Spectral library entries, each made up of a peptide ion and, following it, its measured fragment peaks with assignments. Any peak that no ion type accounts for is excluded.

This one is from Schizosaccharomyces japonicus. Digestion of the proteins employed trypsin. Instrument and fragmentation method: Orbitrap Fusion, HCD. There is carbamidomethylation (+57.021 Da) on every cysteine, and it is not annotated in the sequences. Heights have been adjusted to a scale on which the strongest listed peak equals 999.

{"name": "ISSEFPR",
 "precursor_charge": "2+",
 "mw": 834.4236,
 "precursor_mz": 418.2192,
 "productMz": [120.080, 173.128, 201.123, 255.146, 272.171, 402.212, 548.284, 635.314, 704.332, 722.346],
 "rel_int": [94, 87, 130, 105, 80, 46, 63, 584, 60, 999],
 "label": ["immonium F", "a(2)", "b(2)", "y(2)-NH3", "y(2)", "y(3)-NH3", "y(4)", "y(5)", "y(6)-H2O", "y(6)"]}
Match probability: 98%

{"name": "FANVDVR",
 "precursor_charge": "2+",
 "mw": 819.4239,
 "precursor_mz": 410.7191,
 "productMz": [120.080, 158.092, 175.118, 186.123, 191.117, 214.118, 219.112, 257.161, 274.187, 316.129, 329.145, 333.156, 372.187, 389.214, 471.251, 488.283, 585.298, 602.325, 656.335, 673.362],
 "rel_int": [709, 22, 245, 32, 346, 23, 137, 26, 811, 18, 36, 65, 34, 169, 14, 137, 124, 999, 109, 687],
 "label": ["immonium F", "y(1)-NH3", "y(1)", "internal NV-CO", "a(2)", "internal NV", "b(2)", "y(2)-NH3", "y(2)", "b(3)-NH3", "internal NVD", "b(3)", "y(3)-NH3", "y(3)", "y(4)-NH3", "y(4)", "y(5)-NH3", "y(5)", "y(6)-NH3", "y(6)"]}
Match probability: 99%

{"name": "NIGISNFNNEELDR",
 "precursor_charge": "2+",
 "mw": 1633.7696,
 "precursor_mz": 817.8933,
 "productMz": [143.117, 171.111, 175.118, 200.139, 228.134, 285.155, 290.146, 370.245, 398.239, 403.229, 467.260, 485.273, 532.273, 575.762, 610.765, 619.273, 661.317, 675.822, 695.820, 704.329, 729.357, 752.361, 757.351, 758.336, 760.864, 775.358, 808.888, 809.375, 872.370, 889.401, 1036.469, 1133.477, 1150.511, 1219.531, 1220.514, 1237.543, 1350.625, 1390.623, 1407.648],
 "rel_int": [28, 23, 54, 347, 375, 341, 55, 67, 60, 56, 26, 34, 92, 22, 50, 51, 81, 22, 49, 72, 41, 30, 74, 23, 42, 157, 42, 38, 72, 409, 372, 23, 357, 35, 106, 999, 95, 39, 261],
 "label": ["internal IG-CO", "internal IG", "y(1)", "a(2)", "b(2)", "b(3)", "y(2)", "a(4)", "b(4)", "y(3)", "b(5)-H2O", "b(5)", "y(4)", "y(9)++", "y(10)-NH3++", "y(10)++", "y(5)", "y(11)++", "y(12)-NH3++", "y(12)++", "b(7)-NH3", "y(13)-NH3++", "y(6)-H2O", "y(6)-NH3", "y(13)++", "y(6)", "prec-H2O++", "prec-NH3++", "y(7)-NH3", "y(7)", "y(8)", "y(9)-NH3", "y(9)", "y(10)-H2O", "y(10)-NH3", "y(10)", "y(11)", "y(12)-NH3", "y(12)"]}
Match probability: 99%